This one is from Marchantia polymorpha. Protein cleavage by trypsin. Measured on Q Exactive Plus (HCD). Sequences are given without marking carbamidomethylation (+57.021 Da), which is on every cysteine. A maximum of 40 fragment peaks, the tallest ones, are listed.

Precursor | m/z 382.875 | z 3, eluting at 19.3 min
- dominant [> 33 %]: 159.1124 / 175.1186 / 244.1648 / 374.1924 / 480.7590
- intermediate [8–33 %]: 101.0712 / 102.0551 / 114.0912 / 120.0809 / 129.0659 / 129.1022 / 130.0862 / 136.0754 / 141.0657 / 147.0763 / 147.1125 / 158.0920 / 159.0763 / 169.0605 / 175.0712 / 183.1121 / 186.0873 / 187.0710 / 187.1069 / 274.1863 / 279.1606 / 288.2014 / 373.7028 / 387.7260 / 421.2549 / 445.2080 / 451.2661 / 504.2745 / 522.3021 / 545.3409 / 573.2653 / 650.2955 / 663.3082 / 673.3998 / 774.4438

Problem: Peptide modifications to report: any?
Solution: None to report.

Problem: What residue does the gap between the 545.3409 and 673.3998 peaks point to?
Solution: It works out to 128.0589, which fits glutamine (Q) (residue mass 128.0586).

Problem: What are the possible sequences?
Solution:
#1 SVGETQELKR, 99%

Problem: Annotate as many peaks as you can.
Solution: Q immonium at 101.0712 | E immonium at 102.0551 | y1-NH3 at 158.0920 | a2 at 159.1124 | y1 at 175.1186 | b2 at 187.1069 | y6++ at 387.7260 | y8++ at 480.7590 | y4 at 545.3409 | y5 at 673.3998 | y6 at 774.4438

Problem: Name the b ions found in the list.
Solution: b2.

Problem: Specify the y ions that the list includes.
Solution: y1, y4, y5, y6 and y8.

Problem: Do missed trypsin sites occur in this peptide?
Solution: The chain stayed uncut after K9, which makes 1.

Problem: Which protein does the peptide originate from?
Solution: Dynamin-related protein 1E (Mp_4g10080, A0AAF6B8B5), residues 439 to 448; the same sequence is also encoded elsewhere (other genes: 1).